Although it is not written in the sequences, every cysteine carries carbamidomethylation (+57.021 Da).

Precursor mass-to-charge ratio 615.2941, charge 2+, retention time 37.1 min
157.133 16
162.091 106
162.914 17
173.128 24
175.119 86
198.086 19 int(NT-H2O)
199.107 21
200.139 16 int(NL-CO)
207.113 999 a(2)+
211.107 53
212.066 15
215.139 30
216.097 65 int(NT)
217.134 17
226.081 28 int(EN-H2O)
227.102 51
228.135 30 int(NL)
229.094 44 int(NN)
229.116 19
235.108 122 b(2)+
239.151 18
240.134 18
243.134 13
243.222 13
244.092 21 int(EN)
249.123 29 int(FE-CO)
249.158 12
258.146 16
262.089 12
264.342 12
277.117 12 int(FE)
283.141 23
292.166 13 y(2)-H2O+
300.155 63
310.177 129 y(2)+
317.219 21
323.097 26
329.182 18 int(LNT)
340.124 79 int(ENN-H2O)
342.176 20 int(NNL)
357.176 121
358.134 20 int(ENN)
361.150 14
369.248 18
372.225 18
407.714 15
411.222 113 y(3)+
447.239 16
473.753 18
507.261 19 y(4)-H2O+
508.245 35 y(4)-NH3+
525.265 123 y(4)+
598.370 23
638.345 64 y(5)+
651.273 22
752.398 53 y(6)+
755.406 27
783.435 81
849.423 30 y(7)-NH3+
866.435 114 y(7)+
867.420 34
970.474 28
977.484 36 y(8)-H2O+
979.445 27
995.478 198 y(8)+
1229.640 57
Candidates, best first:
- SFENNLNTYK (99%)
Intensity explained: 67%; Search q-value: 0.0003; Precursor neutral mass: 1228.574 Da; Residues whose order the peaks leave open: S1-F2, Y9-K10

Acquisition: The sample: organism: Carassius carassius. The peptides come from proteins digested with trypsin. Instrument: Q Exactive.